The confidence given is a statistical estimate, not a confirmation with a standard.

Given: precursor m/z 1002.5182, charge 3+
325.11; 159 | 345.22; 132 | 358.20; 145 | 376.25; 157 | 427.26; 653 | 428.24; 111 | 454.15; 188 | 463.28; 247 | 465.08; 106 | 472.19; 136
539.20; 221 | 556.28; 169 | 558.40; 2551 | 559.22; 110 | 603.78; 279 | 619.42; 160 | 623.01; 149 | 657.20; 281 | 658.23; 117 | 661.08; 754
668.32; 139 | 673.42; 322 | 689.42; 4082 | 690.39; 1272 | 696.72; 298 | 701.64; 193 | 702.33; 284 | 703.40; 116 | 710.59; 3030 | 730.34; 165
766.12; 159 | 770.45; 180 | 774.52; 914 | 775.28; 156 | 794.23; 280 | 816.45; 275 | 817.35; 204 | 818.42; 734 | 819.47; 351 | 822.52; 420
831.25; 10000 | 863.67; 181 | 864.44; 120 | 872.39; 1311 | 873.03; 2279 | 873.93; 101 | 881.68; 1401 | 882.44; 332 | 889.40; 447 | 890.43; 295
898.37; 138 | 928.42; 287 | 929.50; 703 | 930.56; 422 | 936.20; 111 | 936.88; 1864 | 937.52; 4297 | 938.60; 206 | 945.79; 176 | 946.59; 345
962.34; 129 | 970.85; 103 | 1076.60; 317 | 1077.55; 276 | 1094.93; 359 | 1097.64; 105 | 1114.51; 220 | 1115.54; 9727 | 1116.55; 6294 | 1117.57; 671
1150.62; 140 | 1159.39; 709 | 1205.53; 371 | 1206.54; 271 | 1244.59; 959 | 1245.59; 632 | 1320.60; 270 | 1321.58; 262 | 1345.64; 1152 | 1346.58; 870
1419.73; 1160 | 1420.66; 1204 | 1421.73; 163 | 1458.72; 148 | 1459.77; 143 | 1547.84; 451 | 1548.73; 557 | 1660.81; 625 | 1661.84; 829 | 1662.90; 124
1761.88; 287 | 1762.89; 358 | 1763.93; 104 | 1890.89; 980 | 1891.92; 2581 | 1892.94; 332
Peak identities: 463.28 y2 | 689.42 y4 | 818.42 y5 | 889.40 y6 | 1115.54 y8 | 558.40 y8^2 | 1244.59 y9 | 1345.64 y10 | 673.42 y10^2 | 1458.72 y11 | 702.33 b5 | 816.45 b6 | 929.50 b7 | 1076.60 b8 | 1205.53 b9 | 1320.60 b10 | 1419.73 b11 | 710.59 b11^2 | 1547.84 b12 | 774.52 b12^2 | 1660.81 b13 | 831.25 b13^2 | 1761.88 b14 | 881.68 b14^2 | 1890.89 b15 | 936.88 b15-H2O^2 | 872.39 y6-NH3 or b14-H2O^2 | 690.39 y4 13C | 703.40 b5 13C | 819.47 y5 13C | 890.43 y6 13C | 930.56 b7 13C | 1116.55 y8 13C | 1206.54 b9 13C | 1245.59 y9 13C | 1321.58 b10 13C | 1346.58 y10 13C | 1420.66 b11 13C | 1459.77 y11 13C | 1762.89 b14 13C
Peptide call: (+229.16)-QGSSLNLFEDVQITEPEAEPESK(+229.16), very strong
Modified residues: a TMT 6/10/11-plex tag on the N-terminus and a TMT 6/10/11-plex tag on K23
Explained intensity: 72%
Source protein: Rab11 family-interacting protein 1 (RAB11FIP1, Q6WKZ4)

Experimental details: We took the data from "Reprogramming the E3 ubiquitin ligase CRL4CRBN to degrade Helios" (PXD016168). Species: Homo sapiens. Proteins were cut into peptides with trypsin. Instrument: Orbitrap Fusion Lumos (fragmentation by CID). Fragment m/z values are accurate only to about 0.5.